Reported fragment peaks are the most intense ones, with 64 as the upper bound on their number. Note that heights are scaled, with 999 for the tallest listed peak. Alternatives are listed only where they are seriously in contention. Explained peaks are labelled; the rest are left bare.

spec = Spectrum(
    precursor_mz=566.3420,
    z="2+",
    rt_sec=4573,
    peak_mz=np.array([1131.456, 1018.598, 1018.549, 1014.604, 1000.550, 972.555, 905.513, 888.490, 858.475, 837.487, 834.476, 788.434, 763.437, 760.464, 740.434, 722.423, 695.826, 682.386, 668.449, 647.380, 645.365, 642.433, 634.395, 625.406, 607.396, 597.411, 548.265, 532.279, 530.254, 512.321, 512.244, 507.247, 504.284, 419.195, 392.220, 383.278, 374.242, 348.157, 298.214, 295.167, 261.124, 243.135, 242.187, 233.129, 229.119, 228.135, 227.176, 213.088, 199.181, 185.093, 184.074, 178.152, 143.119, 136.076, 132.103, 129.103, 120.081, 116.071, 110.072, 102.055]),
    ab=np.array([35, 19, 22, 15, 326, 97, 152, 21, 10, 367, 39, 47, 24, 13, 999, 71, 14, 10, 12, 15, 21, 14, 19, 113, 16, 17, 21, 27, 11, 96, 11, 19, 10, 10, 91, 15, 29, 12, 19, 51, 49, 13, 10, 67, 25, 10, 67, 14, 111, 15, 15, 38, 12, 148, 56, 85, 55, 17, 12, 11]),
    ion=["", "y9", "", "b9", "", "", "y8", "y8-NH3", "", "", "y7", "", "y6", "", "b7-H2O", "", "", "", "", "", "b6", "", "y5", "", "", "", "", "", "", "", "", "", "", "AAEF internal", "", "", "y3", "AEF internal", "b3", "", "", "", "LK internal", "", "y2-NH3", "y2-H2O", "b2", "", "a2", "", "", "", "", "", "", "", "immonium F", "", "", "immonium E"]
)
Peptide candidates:
* LLAAEFLKQV | 99%
PTMs: none
Calculated monoisotopic mass: 1130.6699 Da
Bond coverage: 8 of 9
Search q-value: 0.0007
Protein match: T-complex protein 1 subunit eta (CCT7, Q99832)
Order not fixed by the main ion series: K8-Q9

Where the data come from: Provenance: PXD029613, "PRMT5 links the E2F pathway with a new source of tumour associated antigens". Sample from Homo sapiens. HLA class I complexes immunoprecipitated with W6/32 antibody, eluted with acetic acid, peptides separated on ProSwift RP-1S into two pooled fractions (even/odd), label-free, Orbitrap Fusion Lumos. Conditions of this sample: strain: HCT116; material: colon cancer cells. Undigested sample; no protease applied. The instrument used was Orbitrap Fusion Lumos.